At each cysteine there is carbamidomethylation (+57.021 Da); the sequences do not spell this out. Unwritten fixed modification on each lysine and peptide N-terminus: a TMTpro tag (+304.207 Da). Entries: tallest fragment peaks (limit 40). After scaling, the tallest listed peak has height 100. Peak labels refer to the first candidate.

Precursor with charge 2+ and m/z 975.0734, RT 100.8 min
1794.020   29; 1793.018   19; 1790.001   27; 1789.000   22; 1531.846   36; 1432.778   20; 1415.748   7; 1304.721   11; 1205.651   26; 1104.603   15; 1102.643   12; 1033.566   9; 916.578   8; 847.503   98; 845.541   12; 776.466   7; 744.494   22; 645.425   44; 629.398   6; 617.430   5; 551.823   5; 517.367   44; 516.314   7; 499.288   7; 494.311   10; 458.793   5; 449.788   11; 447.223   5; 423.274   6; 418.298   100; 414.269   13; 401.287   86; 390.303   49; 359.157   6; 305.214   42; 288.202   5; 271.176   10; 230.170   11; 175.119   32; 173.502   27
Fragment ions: 175.119 [y1+], 288.202 [y2+], 401.287 [y3+], 516.314 [y4+], 629.398 [y5+], 776.466 [y6+], 847.503 [y7+], 1033.566 [y9+], 1104.603 [y10+], 1205.651 [y11+], 1304.721 [y12+], 1432.778 [y13+], 1531.846 [y14+], 418.298 [b1+], 517.367 [b2+], 645.425 [b3+], 744.494 [b4+], 845.541 [b5+], 916.578 [b6+], 1102.643 [b8+], 271.176 [y2-NH3+], 499.288 [y4-NH3+], 1415.748 [y13-NH3+], 390.303 [a1+], 617.430 [a3+], 359.157 [int. TAAD], 447.223 [int. DAFL], 305.214 [tag ion]
Shortlist:
* IVQVTAADAFLDLIR [confident, 99%]
Mods: only the fixed ones; Molecular formula: C83[13C]7H150N20[15N]2O25; Intensity explained: 80%; Backbone bonds with an ion: 13 of 14; Stretches of unproven order: A7-D8

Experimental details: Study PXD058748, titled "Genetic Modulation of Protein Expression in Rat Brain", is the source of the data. Sample from Rattus norvegicus. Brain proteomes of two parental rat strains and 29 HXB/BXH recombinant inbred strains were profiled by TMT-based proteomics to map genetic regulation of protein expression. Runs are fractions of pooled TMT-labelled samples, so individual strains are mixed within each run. Conditions of this sample: material: whole brain. Digestion was done with trypsin. Fragmentation: HCD; instrument: Orbitrap Fusion.